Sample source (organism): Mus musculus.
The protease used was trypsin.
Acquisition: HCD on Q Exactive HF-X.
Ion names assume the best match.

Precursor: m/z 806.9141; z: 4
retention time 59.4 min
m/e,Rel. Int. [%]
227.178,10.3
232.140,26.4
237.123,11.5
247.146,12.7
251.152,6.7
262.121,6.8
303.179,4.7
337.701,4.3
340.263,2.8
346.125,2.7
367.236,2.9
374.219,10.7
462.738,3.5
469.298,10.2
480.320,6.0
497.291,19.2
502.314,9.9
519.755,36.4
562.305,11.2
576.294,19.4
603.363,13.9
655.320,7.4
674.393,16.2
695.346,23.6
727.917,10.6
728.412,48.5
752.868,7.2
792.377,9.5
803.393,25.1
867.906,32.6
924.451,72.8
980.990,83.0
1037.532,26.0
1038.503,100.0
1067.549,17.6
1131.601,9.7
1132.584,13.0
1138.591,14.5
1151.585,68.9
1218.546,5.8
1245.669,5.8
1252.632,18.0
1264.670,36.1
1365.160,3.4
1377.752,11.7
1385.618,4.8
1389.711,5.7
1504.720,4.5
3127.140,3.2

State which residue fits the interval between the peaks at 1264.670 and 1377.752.
Taking the difference yields 113.082, in agreement with leucine or isoleucine (L/I), residue mass 113.084.

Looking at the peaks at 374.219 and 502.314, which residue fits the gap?
Here the gap is 128.095, a match for lysine (K) with its residue mass of 128.095.

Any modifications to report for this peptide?
No reportable modification.

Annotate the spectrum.
y2 (303.18), y3 (374.22), y4 (502.31), y5 (603.36), y6 (674.39), y6++ (337.70), y9 (1067.55), y10 (1138.59), y11 (1252.63), y12 (1389.71), y12++ (695.35), y13 (1504.72), y13++ (752.87), y14++ (803.39), y15++ (867.91), y17++ (980.99), y18++ (1037.53), b2 (247.15), b4 (497.29), b8 (924.45), b8++ (462.74), b9 (1038.50), b9++ (519.76), b10 (1151.59), b10++ (576.29), b11 (1264.67), b12 (1377.75), int. LI (227.18), int. IH (251.15), int. LII (340.26), int. ETD (346.13)

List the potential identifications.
{"FVIHPESNNLIIIETDHNAYTEATKAQR": "almost certain"}

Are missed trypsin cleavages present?
1 found, after K25.

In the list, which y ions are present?
y2, y3, y4, y5, y6, y9, y10, y11, y12, y13, y14, y15, y17 and y18.

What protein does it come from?
Splicing factor 3B subunit 3 (Sf3b3, Q921M3), residues 788 to 815.